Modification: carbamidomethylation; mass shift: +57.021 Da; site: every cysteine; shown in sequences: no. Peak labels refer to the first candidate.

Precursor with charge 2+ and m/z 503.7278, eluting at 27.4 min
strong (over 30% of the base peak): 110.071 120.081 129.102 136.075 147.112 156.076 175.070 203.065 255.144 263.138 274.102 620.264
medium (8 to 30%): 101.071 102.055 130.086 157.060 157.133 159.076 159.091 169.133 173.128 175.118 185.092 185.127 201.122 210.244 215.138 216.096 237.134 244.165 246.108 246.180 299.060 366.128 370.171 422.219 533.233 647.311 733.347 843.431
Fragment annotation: {"y1 +H": 156.08, "y2 +V": 255.14, "y3 +D": 370.17, "y4 +Y": 533.23, "y5 +S": 620.26, "y6 +L": 733.35, "b2 +SD": 203.07, "b3 +A": 274.10, "y2-18": 237.13, "a2": 175.07, "a3": 246.11, "internal AL-28": 157.13, "internal LS-28": 173.13, "internal AL": 185.13, "internal LS": 201.12, "internal SYD": 366.13, "imm(H)": 110.07, "imm(Y)": 136.08}
Proposed peptide: SDALSYDVH, 99%
Molecular formula: C43H63N11O17; Calculated mass: 1005.4403 Da; Mass error: +0.7 ppm; Cleavages seen: 7 of 8; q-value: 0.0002; Observed mass: 1005.441 Da; Peptide ends: one end was not made by the enzyme

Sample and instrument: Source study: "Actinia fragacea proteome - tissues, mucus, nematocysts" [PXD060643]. In terms of species, the sample is from Actinia fragacea. Recorded for this sample: extract: SDT buffer protein extract, trypsin digest. Proteins were proteolysed with trypsin. The data come from Q Exactive HF.